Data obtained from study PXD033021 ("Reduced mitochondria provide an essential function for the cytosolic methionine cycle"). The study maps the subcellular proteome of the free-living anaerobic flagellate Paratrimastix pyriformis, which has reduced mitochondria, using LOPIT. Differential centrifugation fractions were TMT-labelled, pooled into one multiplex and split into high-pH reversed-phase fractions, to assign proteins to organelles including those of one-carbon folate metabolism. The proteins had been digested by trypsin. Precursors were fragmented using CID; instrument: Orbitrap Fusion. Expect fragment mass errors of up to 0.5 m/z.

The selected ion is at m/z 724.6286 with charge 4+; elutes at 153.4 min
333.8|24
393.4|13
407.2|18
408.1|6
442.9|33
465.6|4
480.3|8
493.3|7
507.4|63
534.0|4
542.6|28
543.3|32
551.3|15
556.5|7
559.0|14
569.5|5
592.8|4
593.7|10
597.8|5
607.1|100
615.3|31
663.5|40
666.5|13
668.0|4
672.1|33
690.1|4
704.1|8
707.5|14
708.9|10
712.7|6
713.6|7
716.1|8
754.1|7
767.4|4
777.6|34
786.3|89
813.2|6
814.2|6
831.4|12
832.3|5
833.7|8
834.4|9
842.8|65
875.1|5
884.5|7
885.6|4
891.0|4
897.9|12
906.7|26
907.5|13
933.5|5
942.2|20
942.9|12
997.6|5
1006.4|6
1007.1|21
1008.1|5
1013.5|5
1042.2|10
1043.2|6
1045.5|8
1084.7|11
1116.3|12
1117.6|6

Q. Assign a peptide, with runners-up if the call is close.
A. (+229.16)-LHADFAEAQIEVLIADVTDGHVM(+15.99)R (firm)

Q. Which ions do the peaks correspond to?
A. b9²⁺ = 607.1, y14²⁺ = 786.3, y15²⁺ = 842.8, b7²⁺ = 507.4, b10²⁺ = 663.5, b12²⁺ = 777.6, y12²⁺ = 672.1, b6²⁺ = 442.9, y5 = 615.3, b8²⁺ = 542.6, y16²⁺ = 906.7, b4²⁺ = 333.8, y17²⁺ = 942.2, b5²⁺ = 407.2, b3 = 551.3, y10²⁺ = 559.0, y7 = 831.4, y16-NH3²⁺ or y16-H2O²⁺ = 897.9, y19²⁺ = 1042.2, b13²⁺ or y15-NH3²⁺ = 834.4, b2 = 480.3, y9 = 1045.5, b6 = 884.5, y18²⁺ = 1006.4, y7 13C = 832.3, b7 = 1013.5, b6 13C = 885.6

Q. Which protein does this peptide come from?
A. Narbonolide/10-deoxymethynolide synthase PikA1 (PAPYR_8948, A0ABQ8U9J5), residues 13191 to 13214.